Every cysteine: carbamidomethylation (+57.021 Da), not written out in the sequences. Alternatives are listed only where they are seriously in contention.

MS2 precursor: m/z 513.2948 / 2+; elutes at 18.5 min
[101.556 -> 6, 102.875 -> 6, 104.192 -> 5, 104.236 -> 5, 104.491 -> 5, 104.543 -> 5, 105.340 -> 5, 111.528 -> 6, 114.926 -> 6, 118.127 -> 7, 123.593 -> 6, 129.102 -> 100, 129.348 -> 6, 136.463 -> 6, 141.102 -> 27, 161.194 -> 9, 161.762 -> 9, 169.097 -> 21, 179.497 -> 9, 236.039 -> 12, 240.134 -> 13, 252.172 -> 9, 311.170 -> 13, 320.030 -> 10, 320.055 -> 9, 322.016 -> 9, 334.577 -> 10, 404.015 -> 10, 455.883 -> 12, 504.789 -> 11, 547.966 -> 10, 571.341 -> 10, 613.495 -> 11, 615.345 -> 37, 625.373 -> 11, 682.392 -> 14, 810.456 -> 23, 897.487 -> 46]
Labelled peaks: 625.373 -> y5, 682.392 -> y6 +G, 810.456 -> y8 +GA, 897.487 -> y9 +S, 504.789 -> p-NH3 2+
Match: KSGAGIVHTR, 0.90
Chemical formula: C43H76N16O13
Precursor error: -2.7 ppm
Intensity explained: 20%
Cleavages seen: 4 of 9
Protein match: VWFA domain-containing protein (Fjoh_0716, A5FM24)
Location: 262-271
Neutral mass: 1024.575 Da
Order not fixed by the main ion series: G3-A4, I6-R10

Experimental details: This sample is of Flavobacterium johnsoniae UW101 origin. The sample: strain: UW101; extract: SDS-PAGE gel bands, trypsin digest. Digestion protease: trypsin. Instrument: Orbitrap Fusion Lumos.